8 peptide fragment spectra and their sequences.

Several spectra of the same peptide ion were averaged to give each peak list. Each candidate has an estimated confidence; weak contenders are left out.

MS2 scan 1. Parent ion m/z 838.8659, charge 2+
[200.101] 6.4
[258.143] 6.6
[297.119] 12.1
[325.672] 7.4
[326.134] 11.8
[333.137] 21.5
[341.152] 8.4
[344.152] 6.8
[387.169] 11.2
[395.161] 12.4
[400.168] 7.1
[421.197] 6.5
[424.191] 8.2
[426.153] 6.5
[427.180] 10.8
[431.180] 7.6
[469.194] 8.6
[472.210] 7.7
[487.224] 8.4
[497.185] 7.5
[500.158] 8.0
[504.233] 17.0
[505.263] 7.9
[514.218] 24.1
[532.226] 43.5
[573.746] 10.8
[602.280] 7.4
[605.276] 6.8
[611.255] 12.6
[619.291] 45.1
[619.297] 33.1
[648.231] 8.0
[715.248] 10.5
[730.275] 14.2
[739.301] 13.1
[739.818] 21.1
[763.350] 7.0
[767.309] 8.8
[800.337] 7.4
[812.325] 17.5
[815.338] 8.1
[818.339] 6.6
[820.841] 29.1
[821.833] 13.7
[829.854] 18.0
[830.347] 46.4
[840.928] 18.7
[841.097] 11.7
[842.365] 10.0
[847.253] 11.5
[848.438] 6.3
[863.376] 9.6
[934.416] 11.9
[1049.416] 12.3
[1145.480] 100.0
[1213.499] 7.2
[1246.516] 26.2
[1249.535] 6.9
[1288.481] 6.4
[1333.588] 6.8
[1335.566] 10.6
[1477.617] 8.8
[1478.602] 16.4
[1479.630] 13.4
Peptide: AQGSSTPDANEDDIEK (90%)
Molecular formula: C66H105N19O32
Explained intensity: 49%
Order not fixed by the main ion series: A1-Q2, G3-S4, P7-A9, N10-E11, I14-K16
Peak assignments: b2 at 200.101, y2-H2O at 258.143, b4-H2O at 326.134, int GSST at 333.137, b4 at 344.152, b5 at 431.180, y4-NH3 at 487.224, a6 at 504.233, b6-H2O at 514.218, b6 at 532.226, y5-NH3 at 602.280, b7-H2O at 611.255, y5 at 619.291, y14^2 at 739.301, b9 at 815.338, precursor-H2O^2 at 829.854, precursor-NH3^2 at 830.347, y10 at 1145.480, y11 at 1246.516, b13 at 1288.481, y12 at 1333.588, y14 at 1477.617

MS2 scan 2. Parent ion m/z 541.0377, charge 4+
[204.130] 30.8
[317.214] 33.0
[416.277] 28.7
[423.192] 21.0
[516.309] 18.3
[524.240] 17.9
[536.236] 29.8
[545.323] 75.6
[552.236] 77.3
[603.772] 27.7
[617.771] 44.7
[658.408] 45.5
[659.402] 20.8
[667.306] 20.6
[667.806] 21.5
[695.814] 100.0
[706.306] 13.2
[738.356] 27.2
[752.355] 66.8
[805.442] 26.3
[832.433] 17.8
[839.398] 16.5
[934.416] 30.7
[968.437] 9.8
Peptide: DHGIEPGVEHYVGIIEVLGK (99%)
Molecular formula: C98H153N25O30
Explained intensity: 86%
Order not fixed by the main ion series: D1-I4, P6-G7, V8-E9, G19-K20
Peak assignments: y2 at 204.130, y3 at 317.214, y4 at 416.277, b4 at 423.192, a5 at 524.240, b10^2 at 536.236, y5 at 545.323, b5 at 552.236, b11^2 at 617.771, y6 at 658.408, y6 iso1 at 659.402, b12^2 at 667.306, b12^2 iso1 at 667.806, b13^2 at 695.814, b7 at 706.306, b14^2 at 752.355, y15^2 at 805.442, b9 at 934.416

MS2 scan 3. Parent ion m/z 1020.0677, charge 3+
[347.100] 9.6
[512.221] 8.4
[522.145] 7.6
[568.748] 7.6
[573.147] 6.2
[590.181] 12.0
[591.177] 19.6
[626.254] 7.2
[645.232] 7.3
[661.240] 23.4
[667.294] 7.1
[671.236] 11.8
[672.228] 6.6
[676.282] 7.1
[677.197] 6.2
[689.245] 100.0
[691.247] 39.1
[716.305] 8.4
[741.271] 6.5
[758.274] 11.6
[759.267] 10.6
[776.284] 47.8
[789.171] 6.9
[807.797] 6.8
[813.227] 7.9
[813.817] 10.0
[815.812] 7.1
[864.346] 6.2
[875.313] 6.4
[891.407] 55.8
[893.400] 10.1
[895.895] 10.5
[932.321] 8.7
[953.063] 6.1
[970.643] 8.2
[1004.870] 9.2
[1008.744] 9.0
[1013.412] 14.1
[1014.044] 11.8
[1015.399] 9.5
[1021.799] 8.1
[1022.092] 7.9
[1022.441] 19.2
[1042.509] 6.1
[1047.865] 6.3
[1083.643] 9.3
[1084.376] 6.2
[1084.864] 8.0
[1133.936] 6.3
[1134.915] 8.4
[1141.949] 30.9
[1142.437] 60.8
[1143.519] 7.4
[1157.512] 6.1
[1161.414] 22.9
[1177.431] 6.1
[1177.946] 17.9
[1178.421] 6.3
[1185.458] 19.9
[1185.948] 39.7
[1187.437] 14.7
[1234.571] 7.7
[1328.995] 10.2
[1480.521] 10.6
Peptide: DQC(+57.02)DAVSPC(+57.02)GAN(+0.98)GVC(+57.02)DTNNMPVC(+57.02)SC(+57.02)LR (85%); else other (15%)
Molecular formula: C116H188N38O47S6
Explained intensity: 57%
Order not fixed by the main ion series: D1-A5, P8-C9, G10-A11, N12-V14, C15-D16, T17-N18, P21-R27
Peak assignments: int C(+57.02)DA at 347.100, y9^2 at 568.748, b5-NH3 at 573.147, b5 at 590.181, y11-H2O^2 at 667.294, b6-H2O at 671.236, b6-NH3 at 672.228, y11^2 at 676.282, b6 at 689.245, b7-H2O at 758.274, b7-H2O iso1 at 759.267, b7 at 776.284, y13^2 at 813.817, y7 at 891.407, y18^2 at 1013.412, precursor-H2O^3 at 1014.044, y8 at 1022.441, y20^2 at 1141.949, y20^2 iso1 at 1142.437, b11 at 1161.414, y21^2 at 1185.458, y21^2 iso1 at 1185.948

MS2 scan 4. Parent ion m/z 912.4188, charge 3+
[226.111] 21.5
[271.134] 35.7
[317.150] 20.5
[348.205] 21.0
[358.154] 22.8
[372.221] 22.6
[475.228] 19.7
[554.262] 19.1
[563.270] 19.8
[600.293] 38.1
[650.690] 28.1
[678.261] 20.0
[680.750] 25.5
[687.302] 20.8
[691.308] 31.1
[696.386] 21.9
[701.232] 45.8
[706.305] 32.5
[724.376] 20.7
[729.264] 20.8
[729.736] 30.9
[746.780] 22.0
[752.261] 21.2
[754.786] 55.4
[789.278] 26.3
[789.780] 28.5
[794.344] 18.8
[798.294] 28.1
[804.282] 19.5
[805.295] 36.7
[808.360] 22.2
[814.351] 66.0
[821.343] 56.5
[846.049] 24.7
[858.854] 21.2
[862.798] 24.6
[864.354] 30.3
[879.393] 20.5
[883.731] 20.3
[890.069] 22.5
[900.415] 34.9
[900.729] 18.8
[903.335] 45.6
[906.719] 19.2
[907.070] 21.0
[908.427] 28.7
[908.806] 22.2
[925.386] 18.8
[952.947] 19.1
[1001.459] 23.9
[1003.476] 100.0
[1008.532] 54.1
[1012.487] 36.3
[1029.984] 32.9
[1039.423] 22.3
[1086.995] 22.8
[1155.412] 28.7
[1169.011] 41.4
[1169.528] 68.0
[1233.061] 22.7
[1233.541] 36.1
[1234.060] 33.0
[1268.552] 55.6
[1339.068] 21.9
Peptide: AQAEYDGWYHNQFLVVNDC(+57.02)LHR (90%)
Molecular formula: C122H171N35O36S
Explained intensity: 20%
Order not fixed by the main ion series: A1-Q2, E4-Y5, G7-F13, N17-R22
Peak assignments: b3 at 271.134, y9^2 at 563.270, b6 at 678.261, y6 at 814.351, y20^3 at 846.049, b8-H2O at 903.335, precursor-NH3^3 at 906.719, b16-NH3^2 at 952.947, y8 at 1012.487, y17^2 at 1086.995, y19^2 at 1233.061, y20^2 at 1268.552

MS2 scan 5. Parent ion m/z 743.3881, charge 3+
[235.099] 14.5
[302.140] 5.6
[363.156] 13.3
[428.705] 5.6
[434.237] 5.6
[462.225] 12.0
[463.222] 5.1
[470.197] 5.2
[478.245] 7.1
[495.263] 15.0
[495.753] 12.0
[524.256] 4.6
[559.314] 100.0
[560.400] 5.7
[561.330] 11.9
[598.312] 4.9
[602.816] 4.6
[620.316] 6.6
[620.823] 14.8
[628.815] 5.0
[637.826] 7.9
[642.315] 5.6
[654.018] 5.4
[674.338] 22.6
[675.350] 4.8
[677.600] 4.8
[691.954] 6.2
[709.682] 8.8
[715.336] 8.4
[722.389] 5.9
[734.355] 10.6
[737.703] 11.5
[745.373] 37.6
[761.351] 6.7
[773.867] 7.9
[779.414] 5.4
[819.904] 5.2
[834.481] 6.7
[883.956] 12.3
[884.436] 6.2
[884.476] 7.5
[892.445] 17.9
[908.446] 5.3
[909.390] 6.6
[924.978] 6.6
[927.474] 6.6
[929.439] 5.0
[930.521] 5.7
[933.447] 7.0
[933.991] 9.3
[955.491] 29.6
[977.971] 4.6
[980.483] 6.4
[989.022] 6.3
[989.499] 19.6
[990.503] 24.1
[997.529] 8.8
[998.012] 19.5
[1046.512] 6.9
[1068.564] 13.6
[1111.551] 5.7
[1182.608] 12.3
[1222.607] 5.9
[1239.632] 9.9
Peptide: AYQVISHGVLNGPFADPPFAK (99%)
Molecular formula: C105H154N26O28
Explained intensity: 64%
Order not fixed by the main ion series: A1-Y2, I5-G8, P18-K21
Peak assignments: b2 at 235.099, int GPF at 302.140, b3 at 363.156, b8^2 at 428.705, a4 at 434.237, b4 at 462.225, b4 iso1 at 463.222, b9^2 at 478.245, y9^2 at 495.263, y5 at 559.314, b12^2 at 620.316, y12-NH3^2 at 628.815, y6 at 674.338, y6 iso1 at 675.350, precursor-NH3^3 at 737.703, y7 at 745.373, b17^2 at 883.956, y8 at 892.445, y18-NH3^2 at 924.978, b9 at 955.491, y19-NH3^2 at 989.022, y9 at 989.499, y9 iso1 at 990.503, y19^2 at 997.529, y10 at 1046.512, b10 at 1068.564, b11 at 1182.608, b12-NH3 at 1222.607, b12 at 1239.632

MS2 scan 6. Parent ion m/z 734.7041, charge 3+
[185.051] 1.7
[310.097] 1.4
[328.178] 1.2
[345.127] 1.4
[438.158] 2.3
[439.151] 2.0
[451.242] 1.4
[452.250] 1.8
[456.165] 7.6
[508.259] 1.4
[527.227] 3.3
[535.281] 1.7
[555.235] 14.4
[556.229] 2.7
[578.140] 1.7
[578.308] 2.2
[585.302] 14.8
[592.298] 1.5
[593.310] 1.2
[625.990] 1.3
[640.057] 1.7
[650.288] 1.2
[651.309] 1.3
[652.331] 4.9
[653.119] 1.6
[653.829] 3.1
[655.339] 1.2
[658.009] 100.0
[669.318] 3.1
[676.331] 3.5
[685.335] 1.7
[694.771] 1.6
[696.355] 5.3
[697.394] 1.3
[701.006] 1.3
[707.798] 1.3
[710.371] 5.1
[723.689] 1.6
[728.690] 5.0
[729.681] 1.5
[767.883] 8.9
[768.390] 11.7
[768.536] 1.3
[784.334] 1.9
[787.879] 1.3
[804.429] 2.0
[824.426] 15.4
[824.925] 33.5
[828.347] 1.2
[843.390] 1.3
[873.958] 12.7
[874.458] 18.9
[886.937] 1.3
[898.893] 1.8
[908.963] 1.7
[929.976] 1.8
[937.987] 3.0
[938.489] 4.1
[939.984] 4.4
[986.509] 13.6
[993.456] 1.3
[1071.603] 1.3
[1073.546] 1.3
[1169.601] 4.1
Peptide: DDPQVLDIHPPWIWSVER (99%)
Molecular formula: C102H148N26O29
Explained intensity: 71%
Order not fixed by the main ion series: P10-I13, W14-R18
Peak assignments: b3-H2O at 310.097, int VLD at 328.178, b4-H2O at 438.158, b4 at 456.165, b5 at 555.235, b5 iso1 at 556.229, y9^2 at 585.302, y10^2 at 653.829, y16^3 at 658.009, y5 at 676.331, y17^3 at 696.355, y11^2 at 710.371, precursor-H2O^3 at 728.690, y12^2 at 767.883, y12^2 iso1 at 768.390, y13^2 at 824.426, y14^2 at 873.958, y14^2 iso1 at 874.458, y15^2 at 937.987, y15^2 iso1 at 938.489, y16^2 at 986.509, y9 at 1169.601

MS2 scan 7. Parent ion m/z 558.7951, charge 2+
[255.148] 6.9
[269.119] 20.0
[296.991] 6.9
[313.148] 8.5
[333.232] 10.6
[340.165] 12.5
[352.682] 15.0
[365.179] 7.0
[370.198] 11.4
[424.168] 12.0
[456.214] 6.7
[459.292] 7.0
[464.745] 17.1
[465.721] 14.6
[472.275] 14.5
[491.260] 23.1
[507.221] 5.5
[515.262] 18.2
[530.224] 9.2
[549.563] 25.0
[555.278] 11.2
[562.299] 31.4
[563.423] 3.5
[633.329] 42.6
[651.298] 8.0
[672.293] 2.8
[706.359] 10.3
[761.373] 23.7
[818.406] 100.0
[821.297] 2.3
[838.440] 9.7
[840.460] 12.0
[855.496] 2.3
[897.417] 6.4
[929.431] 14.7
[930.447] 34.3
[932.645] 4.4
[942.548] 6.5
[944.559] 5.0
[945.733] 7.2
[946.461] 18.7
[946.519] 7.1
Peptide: AVQGGAAAC(+57.02)LAK (99%)
Molecular formula: C46H81N15O15S
Explained intensity: 46%
Order not fixed by the main ion series: A1-V2, C9-K12
Peak assignments: y7^2 at 352.682, y4 at 491.260, b7 at 555.278, y5 at 562.299, y6 at 633.329, y8 at 761.373, y9 at 818.406, y10-NH3 at 929.431, y10 at 946.461

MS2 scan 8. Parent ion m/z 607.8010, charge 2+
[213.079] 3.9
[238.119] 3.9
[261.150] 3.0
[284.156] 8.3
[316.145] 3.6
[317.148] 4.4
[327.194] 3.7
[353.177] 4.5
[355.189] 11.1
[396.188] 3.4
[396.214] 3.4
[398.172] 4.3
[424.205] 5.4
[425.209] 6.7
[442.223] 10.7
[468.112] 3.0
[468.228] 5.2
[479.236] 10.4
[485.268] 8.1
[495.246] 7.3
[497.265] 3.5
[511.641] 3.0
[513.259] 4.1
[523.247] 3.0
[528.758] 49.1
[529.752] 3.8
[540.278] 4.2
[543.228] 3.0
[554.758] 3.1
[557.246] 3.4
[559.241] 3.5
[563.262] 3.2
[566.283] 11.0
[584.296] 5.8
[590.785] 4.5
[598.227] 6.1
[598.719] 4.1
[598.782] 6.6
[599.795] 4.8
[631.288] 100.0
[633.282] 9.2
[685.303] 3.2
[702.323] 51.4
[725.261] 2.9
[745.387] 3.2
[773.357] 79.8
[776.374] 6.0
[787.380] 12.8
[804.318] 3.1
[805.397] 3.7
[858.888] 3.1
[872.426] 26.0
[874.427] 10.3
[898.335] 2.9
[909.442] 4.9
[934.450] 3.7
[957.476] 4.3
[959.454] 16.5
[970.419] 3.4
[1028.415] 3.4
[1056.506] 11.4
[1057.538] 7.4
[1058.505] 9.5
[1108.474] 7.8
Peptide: ASPSVAAPAAGC(+57.02)R (99%)
Molecular formula: C49H83N17O17S
Explained intensity: 66%
Order not fixed by the main ion series: A1-S2, P8-R13
Peak assignments: int PSV at 284.156, y6^2 at 316.145, int PSVA at 355.189, b5 at 442.223, a6 at 485.268, b6-H2O at 495.246, b6 at 513.259, y11^2 at 528.758, y12-H2O^2 at 563.262, b7-H2O at 566.283, b7 at 584.296, precursor-H2O^2 at 598.782, y6 at 631.288, y7-NH3 at 685.303, y7 at 702.323, y8 at 773.357, y9 at 872.426, y10 at 959.454, y11 at 1056.506

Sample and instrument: The sample was taken from Zea mays. Fragmentation method: CID.